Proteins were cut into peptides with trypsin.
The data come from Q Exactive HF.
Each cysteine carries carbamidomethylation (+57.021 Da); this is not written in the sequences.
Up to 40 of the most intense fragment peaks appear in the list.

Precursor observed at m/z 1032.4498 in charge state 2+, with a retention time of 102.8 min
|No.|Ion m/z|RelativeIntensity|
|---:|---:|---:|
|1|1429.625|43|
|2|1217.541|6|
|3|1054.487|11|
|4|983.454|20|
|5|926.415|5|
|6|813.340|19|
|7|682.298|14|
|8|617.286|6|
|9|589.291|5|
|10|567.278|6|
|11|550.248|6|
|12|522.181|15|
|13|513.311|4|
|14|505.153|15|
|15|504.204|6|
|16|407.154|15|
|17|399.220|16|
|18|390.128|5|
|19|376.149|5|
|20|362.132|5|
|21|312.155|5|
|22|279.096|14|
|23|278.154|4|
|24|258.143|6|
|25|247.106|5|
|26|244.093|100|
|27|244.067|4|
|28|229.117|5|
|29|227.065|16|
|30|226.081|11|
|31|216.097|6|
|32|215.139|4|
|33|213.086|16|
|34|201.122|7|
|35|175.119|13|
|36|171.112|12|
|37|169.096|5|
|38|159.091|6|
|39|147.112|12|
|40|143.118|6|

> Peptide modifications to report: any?
The answer is no.

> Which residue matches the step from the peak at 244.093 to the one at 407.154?
Measured gap 163.061 versus residue mass 163.063: a match to tyrosine (Y).

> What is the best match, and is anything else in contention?
* DQYDLPDYAGIMDQYEK (prob. 0.99)

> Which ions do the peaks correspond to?
y1	147.112
y4	567.278
y5	682.298
y6	813.340
y7	926.415
y8	983.454
y9	1054.487
y10	1217.541
y12	1429.625
b2	244.093
b3	407.154
b4	522.181
y2-H2O	258.143
y4-NH3	550.248
b2-H2O	226.081
b2-NH3	227.065
b3-NH3	390.128
b4-NH3	505.153
a2	216.097
internal GI-CO	143.118
internal GI	171.112
internal DL-CO	201.122
internal PD	213.086
internal DL	229.117
internal YD	279.096
internal PDY	376.149
internal PDYAG	504.204
internal PDYAGI	617.286

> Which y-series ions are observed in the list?
y1, y4, y5, y6, y7, y8, y9, y10 and y12.

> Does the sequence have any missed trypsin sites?
The peptide contains none.